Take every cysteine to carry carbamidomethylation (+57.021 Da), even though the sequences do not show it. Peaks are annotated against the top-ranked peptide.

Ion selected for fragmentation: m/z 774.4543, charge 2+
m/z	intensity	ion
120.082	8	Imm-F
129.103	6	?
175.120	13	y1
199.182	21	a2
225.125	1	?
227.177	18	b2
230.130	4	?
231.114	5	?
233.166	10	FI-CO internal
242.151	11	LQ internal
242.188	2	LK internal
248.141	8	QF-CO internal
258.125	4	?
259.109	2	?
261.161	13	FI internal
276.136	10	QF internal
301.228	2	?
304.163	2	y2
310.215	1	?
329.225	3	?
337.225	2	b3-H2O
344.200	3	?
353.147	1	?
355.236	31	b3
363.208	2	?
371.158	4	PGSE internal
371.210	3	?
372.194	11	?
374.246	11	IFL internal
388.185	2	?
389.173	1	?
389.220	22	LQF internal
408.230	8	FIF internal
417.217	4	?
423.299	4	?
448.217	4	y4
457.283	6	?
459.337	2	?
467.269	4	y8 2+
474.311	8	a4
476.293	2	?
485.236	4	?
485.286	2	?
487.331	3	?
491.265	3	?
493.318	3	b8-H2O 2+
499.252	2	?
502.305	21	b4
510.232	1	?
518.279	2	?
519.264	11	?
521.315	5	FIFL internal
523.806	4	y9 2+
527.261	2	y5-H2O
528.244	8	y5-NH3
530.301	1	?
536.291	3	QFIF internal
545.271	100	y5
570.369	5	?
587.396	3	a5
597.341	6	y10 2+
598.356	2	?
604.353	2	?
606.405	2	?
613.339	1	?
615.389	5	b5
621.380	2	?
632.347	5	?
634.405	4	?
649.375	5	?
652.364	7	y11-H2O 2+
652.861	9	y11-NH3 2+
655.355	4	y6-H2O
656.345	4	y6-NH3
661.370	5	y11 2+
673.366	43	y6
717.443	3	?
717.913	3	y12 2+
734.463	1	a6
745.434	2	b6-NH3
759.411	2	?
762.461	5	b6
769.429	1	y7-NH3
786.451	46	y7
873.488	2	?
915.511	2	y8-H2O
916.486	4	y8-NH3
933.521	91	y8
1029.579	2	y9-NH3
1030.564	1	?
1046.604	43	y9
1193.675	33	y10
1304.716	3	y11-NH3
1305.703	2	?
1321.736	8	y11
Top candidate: LLQFIFLKPGSER
Assignment confidence: almost certain
Modified residues: none | Formula: C74H118N18O18

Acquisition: The material is from Homo sapiens. The technique used to fragment the peptides was HCD.